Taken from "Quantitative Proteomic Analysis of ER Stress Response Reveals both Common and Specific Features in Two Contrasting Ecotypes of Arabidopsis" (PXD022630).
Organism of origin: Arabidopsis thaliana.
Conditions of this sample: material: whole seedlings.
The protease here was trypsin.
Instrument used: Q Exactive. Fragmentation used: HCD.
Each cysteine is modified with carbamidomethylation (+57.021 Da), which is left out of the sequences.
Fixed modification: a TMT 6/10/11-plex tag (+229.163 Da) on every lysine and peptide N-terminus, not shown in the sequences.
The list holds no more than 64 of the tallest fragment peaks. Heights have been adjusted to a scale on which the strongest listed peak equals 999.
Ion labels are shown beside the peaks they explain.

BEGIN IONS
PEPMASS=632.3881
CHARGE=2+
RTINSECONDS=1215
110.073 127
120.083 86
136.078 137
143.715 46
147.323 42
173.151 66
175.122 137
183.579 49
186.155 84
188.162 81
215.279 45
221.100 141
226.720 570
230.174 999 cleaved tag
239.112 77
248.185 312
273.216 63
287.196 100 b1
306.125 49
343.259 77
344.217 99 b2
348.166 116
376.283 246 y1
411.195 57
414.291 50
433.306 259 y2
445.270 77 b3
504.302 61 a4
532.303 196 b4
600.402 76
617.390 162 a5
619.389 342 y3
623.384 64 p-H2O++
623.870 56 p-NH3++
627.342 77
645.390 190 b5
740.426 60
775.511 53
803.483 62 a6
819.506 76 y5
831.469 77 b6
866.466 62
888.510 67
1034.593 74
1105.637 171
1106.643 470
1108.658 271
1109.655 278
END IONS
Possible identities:
* GGTSIWGK (very strong)
PTMs: only the fixed ones | Theoretical neutral mass: 1262.7389 Da | Mass error: +18.0 ppm | Cleavages seen: 7 of 7 | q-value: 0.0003 | Observed mass: 1262.762 Da | Order not fixed by the main ion series: none